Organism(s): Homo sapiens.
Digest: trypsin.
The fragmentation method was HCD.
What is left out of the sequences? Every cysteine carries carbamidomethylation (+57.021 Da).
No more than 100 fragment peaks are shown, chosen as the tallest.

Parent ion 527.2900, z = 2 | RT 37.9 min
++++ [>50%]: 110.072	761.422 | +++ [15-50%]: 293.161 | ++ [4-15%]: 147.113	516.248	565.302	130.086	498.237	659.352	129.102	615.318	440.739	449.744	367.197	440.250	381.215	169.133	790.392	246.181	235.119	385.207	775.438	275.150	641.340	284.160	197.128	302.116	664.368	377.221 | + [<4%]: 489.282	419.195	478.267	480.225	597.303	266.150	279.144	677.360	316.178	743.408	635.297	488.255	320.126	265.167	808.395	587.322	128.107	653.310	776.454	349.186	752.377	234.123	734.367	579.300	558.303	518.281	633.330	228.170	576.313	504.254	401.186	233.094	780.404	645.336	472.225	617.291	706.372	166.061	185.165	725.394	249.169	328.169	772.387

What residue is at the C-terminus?
Lysine, symbol K.

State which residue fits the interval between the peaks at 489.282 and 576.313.
Measured gap 87.031 versus residue mass 87.032: a match to serine (S).

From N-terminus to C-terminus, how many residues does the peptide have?
Residues: 9.

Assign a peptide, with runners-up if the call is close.
1) [Acetyl]-IHPVSTMVK (99%)

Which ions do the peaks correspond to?
y1 = 147.11, y2 = 246.18, y3 = 377.22, y4 = 478.27, y5 = 565.30, y6 = 664.37, y7 = 761.42, y7 2+ = 381.22, y8 2+ = 449.74, b2 = 293.16, b4 = 489.28, b5 = 576.31, b6 = 677.36, b7 = 808.40, y1-H2O = 129.10, y1-NH3 = 130.09, y2-H2O = 228.17, y7-H2O = 743.41, y8-H2O 2+ = 440.74, b2-H2O = 275.15, b5-H2O = 558.30, b6-H2O = 659.35, b7-H2O = 790.39, a1 = 128.11, a2 = 265.17, a7 = 780.40, precursor-H2O 2+ = 518.28, int PV-CO = 169.13, int PV = 197.13, int TM = 233.09, int HP = 235.12, int PVS-H2O = 266.15, int PVS = 284.16, int STM-H2O = 302.12, int STM = 320.13, int PVST = 385.21, int VSTM = 419.20, int PVSTM = 516.25, int PVSTMV = 615.32, imm. H = 110.07